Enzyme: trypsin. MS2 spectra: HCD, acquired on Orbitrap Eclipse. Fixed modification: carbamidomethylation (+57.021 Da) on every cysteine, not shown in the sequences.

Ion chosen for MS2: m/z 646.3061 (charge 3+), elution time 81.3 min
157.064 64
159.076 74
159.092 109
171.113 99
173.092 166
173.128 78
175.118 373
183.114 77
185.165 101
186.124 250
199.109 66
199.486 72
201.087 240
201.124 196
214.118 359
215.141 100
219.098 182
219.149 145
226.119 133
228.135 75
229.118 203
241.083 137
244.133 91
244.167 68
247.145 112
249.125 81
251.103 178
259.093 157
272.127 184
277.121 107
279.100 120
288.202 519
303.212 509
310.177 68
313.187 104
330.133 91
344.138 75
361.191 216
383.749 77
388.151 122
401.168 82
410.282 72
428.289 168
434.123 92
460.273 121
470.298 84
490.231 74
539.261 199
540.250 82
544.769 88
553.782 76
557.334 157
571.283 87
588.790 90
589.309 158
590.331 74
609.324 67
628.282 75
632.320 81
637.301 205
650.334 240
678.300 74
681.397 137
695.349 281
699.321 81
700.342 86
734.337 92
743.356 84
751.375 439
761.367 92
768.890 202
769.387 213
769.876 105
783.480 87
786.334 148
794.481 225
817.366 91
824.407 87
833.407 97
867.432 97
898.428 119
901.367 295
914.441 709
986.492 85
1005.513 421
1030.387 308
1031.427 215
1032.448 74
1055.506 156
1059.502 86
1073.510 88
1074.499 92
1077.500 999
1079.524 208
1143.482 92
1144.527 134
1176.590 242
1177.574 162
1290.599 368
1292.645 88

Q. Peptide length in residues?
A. Residues: 16.

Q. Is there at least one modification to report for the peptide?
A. No, none to report.

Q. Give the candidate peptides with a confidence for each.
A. AAEEFVNVYYTTMDKR
Confidence in the match: secure

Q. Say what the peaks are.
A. 175.118 is y_1 | 244.133 is a_3 | 272.127 is b_3 | 303.212 is y_2 | 313.187 is internal VNV | 330.133 is internal AEE | 361.191 is internal FVN | 401.168 is b_4 | 490.231 is internal EFVN | 539.261 is y_8^2+ | 540.250 is internal NVYY | 588.790 is y_9^2+ | 632.320 is y_5-H2O | 637.301 is y_10-NH3^2+ | 650.334 is y_5 | 695.349 is y_11^2+ | 734.337 is y_6-NH3 | 751.375 is y_6 | 768.890 is y_12^2+ | 769.387 is y_12^2+ isotope | 824.407 is y_13-H2O^2+ | 833.407 is y_13^2+ | 914.441 is y_7 | 1059.502 is y_8-H2O | 1077.500 is y_8 | 1176.590 is y_9 | 1290.599 is y_10